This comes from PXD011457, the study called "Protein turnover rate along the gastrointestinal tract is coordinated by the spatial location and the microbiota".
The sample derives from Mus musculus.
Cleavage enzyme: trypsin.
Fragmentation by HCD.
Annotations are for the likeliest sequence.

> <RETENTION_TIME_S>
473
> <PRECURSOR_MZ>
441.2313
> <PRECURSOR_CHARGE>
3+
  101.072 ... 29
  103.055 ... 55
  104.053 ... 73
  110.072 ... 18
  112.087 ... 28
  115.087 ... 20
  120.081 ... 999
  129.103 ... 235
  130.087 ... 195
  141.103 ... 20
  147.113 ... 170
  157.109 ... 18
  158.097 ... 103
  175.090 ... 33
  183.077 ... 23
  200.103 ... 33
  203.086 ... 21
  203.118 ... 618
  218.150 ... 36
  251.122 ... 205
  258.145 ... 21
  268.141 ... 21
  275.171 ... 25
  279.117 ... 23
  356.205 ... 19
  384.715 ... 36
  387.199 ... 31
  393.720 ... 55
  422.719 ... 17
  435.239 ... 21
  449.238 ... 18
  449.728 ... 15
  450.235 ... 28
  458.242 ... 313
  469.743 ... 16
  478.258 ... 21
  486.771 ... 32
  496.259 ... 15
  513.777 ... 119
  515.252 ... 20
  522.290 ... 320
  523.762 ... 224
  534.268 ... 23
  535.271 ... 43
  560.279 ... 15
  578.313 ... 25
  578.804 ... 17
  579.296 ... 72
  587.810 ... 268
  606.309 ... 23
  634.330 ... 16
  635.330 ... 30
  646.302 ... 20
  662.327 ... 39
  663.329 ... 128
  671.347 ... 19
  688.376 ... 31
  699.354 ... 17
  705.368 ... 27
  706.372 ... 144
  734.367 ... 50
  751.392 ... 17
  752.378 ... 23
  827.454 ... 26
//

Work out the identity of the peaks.
120.081: immonium F, 522.290: y8 2+, 587.810: y9 2+, 129.103: y1-H2O, 251.122: a2, 130.087: y1-NH3, 147.113: y1, 513.777: y8-NH3 2+, 104.053: immonium M, 175.090: int MA-CO, 200.103: int AQ, 486.771: y7 2+, 688.376: y5, 101.072: immonium Q, 112.087: immonium R-NH3, 827.454: y6-NH3, 279.117: b2, 203.086: int MA, 258.145: y2-H2O, 478.258: y7-NH3 2+, 515.252: b8-NH3 2+, 671.347: y5-NH3, 356.205: int AQR, 578.804: y9-H2O 2+

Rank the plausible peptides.
FMAQRQQREK
Probability: 99%

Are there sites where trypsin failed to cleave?
2 in total, after R5 and R8.

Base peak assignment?
m/z: 120.081 | Ion: immonium F | Description: the immonium ion of phenylalanine